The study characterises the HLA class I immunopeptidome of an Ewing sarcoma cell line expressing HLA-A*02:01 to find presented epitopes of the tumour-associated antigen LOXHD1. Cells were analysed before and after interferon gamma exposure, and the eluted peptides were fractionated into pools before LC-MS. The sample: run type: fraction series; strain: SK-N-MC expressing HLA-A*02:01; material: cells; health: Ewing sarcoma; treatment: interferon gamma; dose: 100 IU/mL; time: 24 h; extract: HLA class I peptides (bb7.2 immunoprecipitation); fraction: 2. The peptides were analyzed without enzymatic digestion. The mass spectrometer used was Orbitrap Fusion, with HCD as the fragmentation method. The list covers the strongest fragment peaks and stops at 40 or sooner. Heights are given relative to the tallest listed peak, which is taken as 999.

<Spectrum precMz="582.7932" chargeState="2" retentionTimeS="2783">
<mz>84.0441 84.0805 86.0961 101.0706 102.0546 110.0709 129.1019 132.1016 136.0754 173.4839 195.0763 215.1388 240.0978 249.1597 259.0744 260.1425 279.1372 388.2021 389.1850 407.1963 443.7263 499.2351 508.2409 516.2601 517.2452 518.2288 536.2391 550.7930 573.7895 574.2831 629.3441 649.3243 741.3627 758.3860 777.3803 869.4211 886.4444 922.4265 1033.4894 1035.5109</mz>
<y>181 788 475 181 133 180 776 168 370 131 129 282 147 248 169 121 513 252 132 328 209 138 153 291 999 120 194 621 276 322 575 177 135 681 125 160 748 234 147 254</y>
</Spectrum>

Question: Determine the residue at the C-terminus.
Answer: Leucine or isoleucine, i.e. L/I.

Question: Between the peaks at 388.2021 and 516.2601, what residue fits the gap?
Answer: For a gap of 128.0580, the match is glutamine (Q), with residue mass 128.0586.

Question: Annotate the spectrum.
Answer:
| m/z | ion |
|---|---|
| 132.1016 | y_1 +L |
| 279.1372 | y_2 +M(ox) |
| 407.1963 | y_3 +Q |
| 536.2391 | y_4 +E |
| 649.3243 | y_5 +L |
| 777.3803 | y_6 +Q |
| 260.1425 | b_2 +KM |
| 388.2021 | b_3 +Q |
| 516.2601 | b_4 +Q |
| 629.3441 | b_5 +L |
| 758.3860 | b_6 +E |
| 886.4444 | b_7 +Q |
| 443.7263 | b_7(2+) |
| 1033.4894 | b_8 +M(ox) |
| 517.2452 | b_8(2+) |
| 215.1388 | y_2-64 |
| 389.1850 | y_3-18 |
| 518.2288 | y_4-18 |
| 499.2351 | b_4-17 |
| 741.3627 | b_6-17 |
| 869.4211 | b_7-17 |
| 508.2409 | b_8-18(2+) |
| 550.7930 | p-64(2+) |
| 573.7895 | p-18(2+) |
| 574.2831 | p-17(2+) |
| 84.0441 | immonium E-18 |
| 84.0805 | immonium K-17 |
| 86.0961 | immonium L/I |
| 101.0706 | immonium Q |
| 102.0546 | immonium E |

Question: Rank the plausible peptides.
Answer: KMQQLEQM(ox)L [99%]

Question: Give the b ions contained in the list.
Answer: b2, b3, b4, b5, b6, b7 and b8.

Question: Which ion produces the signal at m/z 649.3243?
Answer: For m/z 649.3243, the assignment is y_5: the last 5 residues (LEQML), charge 1+.

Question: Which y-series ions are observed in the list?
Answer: y1, y2, y3, y4, y5 and y6.